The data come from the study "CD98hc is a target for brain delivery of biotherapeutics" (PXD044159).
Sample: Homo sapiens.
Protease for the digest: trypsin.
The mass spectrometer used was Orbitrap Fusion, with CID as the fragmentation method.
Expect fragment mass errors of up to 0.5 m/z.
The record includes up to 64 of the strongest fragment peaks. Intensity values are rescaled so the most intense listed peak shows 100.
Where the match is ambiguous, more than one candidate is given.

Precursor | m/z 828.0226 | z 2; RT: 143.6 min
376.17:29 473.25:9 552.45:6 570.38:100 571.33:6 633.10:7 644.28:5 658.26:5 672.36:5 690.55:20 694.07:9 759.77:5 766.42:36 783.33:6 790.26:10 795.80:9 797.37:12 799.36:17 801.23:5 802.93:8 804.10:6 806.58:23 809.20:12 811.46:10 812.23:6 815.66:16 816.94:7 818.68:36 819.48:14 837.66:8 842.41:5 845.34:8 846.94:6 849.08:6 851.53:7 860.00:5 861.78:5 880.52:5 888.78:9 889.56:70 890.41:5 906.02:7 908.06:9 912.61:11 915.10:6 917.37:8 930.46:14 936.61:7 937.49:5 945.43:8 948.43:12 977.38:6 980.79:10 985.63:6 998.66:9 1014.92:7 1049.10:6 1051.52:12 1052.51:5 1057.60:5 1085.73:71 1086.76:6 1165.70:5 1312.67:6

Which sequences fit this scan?
[+229.1629]-LFSLQAPVPPK[+229.1629] (confidence 0.99)

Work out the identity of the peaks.
- 376.17: y1
- 473.25: y2
- 570.38: y3
- 766.42: y5
- 837.66: y6
- 1312.67: y10
- 690.55: b4
- 889.56: b6
- 1085.73: b8
- 552.45: y3-H2O
- 672.36: b4-H2O
- 571.33: y3 13C
- 890.41: b6 13C
- 1086.76: b8 13C

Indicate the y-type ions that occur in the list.
y1, y2, y3, y5, y6 and y10.